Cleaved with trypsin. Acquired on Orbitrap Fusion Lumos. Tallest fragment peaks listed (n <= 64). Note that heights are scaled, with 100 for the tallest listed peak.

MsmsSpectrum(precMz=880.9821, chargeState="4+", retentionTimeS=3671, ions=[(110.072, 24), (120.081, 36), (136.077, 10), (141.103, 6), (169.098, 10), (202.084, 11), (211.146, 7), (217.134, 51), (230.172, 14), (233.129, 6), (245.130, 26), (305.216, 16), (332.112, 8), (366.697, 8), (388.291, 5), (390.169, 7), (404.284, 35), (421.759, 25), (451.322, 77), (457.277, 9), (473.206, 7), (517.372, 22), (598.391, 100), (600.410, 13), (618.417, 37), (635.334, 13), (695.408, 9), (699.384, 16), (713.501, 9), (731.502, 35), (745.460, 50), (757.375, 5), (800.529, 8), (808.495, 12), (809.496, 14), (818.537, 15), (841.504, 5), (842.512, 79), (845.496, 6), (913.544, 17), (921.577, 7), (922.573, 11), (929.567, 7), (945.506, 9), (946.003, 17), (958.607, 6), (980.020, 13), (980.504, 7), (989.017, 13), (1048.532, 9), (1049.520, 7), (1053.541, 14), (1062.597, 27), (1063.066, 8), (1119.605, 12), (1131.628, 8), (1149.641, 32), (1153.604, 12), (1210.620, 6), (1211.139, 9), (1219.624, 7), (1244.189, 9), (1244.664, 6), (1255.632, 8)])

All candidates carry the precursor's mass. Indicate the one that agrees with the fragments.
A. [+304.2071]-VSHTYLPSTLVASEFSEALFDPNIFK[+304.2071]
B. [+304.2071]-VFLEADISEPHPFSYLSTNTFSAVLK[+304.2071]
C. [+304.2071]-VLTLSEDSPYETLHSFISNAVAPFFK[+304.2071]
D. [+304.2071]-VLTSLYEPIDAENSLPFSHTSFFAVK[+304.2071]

C, i.e. [+304.2071]-VLTLSEDSPYETLHSFISNAVAPFFK[+304.2071]. Matching the b and y ions to the spectrum gives 4 for A, 2 for B, 17 for C and 5 for D.

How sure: secure
Ion assignments: y1+ at 451.322; y2+ at 598.391; y3+ at 745.460; y4+ at 842.512; y4++ at 421.759; y5+ at 913.544; y5++ at 457.277; b1+ at 404.284; b2+ at 517.372; b3+ at 618.417; b4+ at 731.502; b5+ at 818.537; b7+ at 1062.597; b8+ at 1149.641; b14++ at 945.506; b15++ at 989.017; b19++ at 1219.624; b3-H2O+ at 600.410; b4-H2O+ at 713.501; b5-H2O+ at 800.529; b6-H2O+ at 929.567; b8-H2O+ at 1131.628; b15-H2O++ at 980.020; b16-H2O++ at 1053.541; b18-H2O++ at 1153.604; b19-H2O++ at 1210.620; internal-AP-CO at 141.103; internal-AP at 169.098; internal-SN at 202.084; internal-PF-CO at 217.134; internal-PF at 245.130; internal-SED at 332.112; internal-PYE at 390.169; Imm-H at 110.072; Imm-F at 120.081; Imm-Y at 136.077; intact tag at 305.216; b14++ 13C at 946.003